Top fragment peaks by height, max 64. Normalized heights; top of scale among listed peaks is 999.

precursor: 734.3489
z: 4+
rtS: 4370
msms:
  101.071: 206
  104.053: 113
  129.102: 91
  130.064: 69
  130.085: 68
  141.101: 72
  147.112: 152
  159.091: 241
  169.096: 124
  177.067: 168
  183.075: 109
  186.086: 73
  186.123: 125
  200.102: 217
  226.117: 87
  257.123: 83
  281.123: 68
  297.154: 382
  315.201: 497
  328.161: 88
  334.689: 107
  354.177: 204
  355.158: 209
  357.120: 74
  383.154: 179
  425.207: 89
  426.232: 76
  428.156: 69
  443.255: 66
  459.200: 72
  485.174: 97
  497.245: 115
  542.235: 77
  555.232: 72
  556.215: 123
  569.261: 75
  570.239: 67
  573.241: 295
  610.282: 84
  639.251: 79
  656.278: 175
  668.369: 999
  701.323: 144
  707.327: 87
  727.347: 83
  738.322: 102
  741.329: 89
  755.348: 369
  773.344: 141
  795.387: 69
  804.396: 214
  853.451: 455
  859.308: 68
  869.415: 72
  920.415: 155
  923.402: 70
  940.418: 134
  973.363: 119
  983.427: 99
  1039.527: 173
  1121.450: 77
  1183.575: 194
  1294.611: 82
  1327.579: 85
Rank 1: AQQGGMPAQGGMNVPAQQGSWGQPQQPAK
Confidence: 90%
Modified residues: none
Theoretical neutral mass: 2933.3661 Da
Error: +0.1 ppm
Backbone bonds with an ion: 13 of 28
From protein: Single-stranded DNA-binding protein (ssb, Q9KUW2)
Location: 118-146
Protein's organism: Vibrio cholerae
Measured neutral mass: 2933.366 Da
Order not fixed by the main ion series: A1-Q2, G4-M6, P7-A8, Q9-G11, M12-V14, P15-Q18, G19-S20, G22-Q23, P24-Q25, P27-A28
Peak labels:
immonium Q 101.071
immonium M 104.053
y1-18 129.102
y1-17 130.085
internal-PA-28 141.101
y1 147.112
immonium W 159.091
internal-PA 169.096
b2-17 183.075
internal-QG 186.086
b2 200.102
internal-QP 226.117
internal-QQ 257.123
internal-PAQ 297.154
y3 315.201
b3 328.161
y6^2 334.689
internal-QPQ 354.177
y4-17 426.232
y4 443.255
internal-PAQGGM 542.235
b6-18 555.232
b6-17 556.215
internal-PAQQGS 569.261
b6 573.241
y6 668.369
b8 741.329
y15-18^2 795.387
y15^2 804.396
y8 853.451
b11 983.427
y9 1039.527
y11 1183.575
y12-17 1294.611
b14 1327.579

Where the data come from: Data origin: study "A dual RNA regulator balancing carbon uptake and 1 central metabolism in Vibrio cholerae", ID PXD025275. The material is from Vibrio cholerae O1 biovar El Tor str. N16961. Sample conditions: material: cell lysate immunoprecipitate; genotype: wild type with SPA-tagged vcdP over-expression plasmid; treatment: anti-FLAG pull-down; medium: LB; time: mid-log phase. Proteolysis was carried out with trypsin. The instrument in this experiment was Q Exactive Plus; ions were fragmented by HCD.